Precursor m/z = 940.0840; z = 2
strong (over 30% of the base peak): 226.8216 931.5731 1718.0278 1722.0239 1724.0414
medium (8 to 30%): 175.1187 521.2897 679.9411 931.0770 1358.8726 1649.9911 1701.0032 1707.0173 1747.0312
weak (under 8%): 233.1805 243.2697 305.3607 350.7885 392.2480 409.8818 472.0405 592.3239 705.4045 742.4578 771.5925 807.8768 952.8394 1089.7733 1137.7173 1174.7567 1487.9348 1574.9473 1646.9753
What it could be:
1) [TMTpro]-SEALK[TMTpro]ILNNIR | 99%
PTMs: a TMTpro tag on the N-terminus and a TMTpro tag on K5; Monoisotopic mass: 1878.1548 Da; Precursor mass error: -0.7 ppm; Bonds covered: 6 of 10; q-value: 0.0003
Peak assignments:
y1 175.1187
b1 392.2480
b2 521.2897
b3 592.3239
y9++ 679.9411
b4 705.4045
y6 742.4578
precursor-H2O++ 931.0770
precursor-NH3++ 931.5731
b5 1137.7173
y7 1174.7567
y9 1358.8726
y10 1487.9348
b9-NH3 1574.9473

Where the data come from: The digestion used trypsin. The instrument in this experiment was Orbitrap Fusion Lumos.